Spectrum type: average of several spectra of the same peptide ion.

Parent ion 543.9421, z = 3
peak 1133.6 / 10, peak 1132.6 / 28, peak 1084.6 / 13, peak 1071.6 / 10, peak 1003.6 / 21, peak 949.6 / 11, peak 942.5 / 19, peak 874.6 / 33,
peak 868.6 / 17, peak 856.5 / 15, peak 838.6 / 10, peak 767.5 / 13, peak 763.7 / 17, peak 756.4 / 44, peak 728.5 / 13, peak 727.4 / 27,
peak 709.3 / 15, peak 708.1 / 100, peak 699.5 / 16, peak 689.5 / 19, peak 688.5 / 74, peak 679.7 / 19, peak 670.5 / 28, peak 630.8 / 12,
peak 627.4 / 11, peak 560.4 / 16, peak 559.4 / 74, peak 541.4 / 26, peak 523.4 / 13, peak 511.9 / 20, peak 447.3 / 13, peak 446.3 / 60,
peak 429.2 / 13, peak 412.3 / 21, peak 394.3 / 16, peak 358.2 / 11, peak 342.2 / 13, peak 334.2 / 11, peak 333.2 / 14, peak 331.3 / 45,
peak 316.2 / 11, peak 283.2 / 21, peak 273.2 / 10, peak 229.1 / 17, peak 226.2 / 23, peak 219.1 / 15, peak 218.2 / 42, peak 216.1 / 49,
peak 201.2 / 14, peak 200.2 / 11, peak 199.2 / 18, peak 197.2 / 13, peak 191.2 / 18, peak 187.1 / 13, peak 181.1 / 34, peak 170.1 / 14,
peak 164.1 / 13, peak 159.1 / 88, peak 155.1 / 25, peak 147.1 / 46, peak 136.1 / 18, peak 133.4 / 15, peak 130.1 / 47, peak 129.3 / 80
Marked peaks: 147.1: y1+ +K | 218.2: y2+ +A | 331.3: y3+ +L | 446.3: y4+ +D | 559.4: y5+ +I | 688.5: y6+ +E | 874.6: y7+ +W | 1003.6: y8+ +E | 1132.6: y9+ +E | 630.8: y10++ +K | 679.7: y11++ +P | 708.1: y12++ +G | 216.1: b2+ +SQ | 273.2: b3+ +G | 627.4: b6+ +PKE | 756.4: b7+ +E | 942.5: b8+ +W | 1071.6: b9+ +E | 201.2: y2-NH3+ | 541.4: y5-H2O+ | 856.5: y7-H2O+ | 199.2: b2-NH3+ | 670.5: y6-H2O+ or y11-H2O++ | 159.1: W immonium | 447.3: y4+ iso1 | 560.4: y5+ iso1 | 689.5: y6+ iso1 | 1133.6: y9+ iso1
Candidates, best first:
- SQGPKEEWEIDLAK, probability 0.99
Chemical formula: C72H112N18O25
Theoretical neutral mass: 1628.8046 Da
Order taken from the database: S1-Q2

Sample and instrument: The sample was sourced from Zea mays. Fragmentation mode: HCD. Fragment m/z values are accurate only to about 0.5.